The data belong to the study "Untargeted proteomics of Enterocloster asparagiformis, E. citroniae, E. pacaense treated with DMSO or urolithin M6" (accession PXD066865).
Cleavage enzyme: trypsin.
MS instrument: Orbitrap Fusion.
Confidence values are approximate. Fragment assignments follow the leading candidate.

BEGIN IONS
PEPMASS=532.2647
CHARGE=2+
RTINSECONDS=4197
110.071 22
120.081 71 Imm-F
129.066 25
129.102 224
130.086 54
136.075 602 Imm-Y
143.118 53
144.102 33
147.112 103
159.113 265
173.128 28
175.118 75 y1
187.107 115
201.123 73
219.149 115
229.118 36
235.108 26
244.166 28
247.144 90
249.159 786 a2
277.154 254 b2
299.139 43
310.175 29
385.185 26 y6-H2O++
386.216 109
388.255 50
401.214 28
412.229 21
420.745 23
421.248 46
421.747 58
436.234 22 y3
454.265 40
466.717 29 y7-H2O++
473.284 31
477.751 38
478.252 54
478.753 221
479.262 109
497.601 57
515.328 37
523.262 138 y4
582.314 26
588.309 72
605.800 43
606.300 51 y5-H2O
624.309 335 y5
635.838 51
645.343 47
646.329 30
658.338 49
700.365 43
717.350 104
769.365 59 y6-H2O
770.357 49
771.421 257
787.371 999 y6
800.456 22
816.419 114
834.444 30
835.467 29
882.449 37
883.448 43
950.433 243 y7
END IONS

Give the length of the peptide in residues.
It contains 8 residues.

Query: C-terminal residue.
Arginine, i.e. R.

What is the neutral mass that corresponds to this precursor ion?
The calculation (m/z − 1.00728) × 2 returns 1062.515 Da.

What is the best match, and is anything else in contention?
IYYTSNFR - 0.99
Probably mixed in: VFVEDGAGIR, 2+, precursor 531.78. Ions: b2 247.144, y5 473.284, y6 588.309, y7 717.350, y8 816.419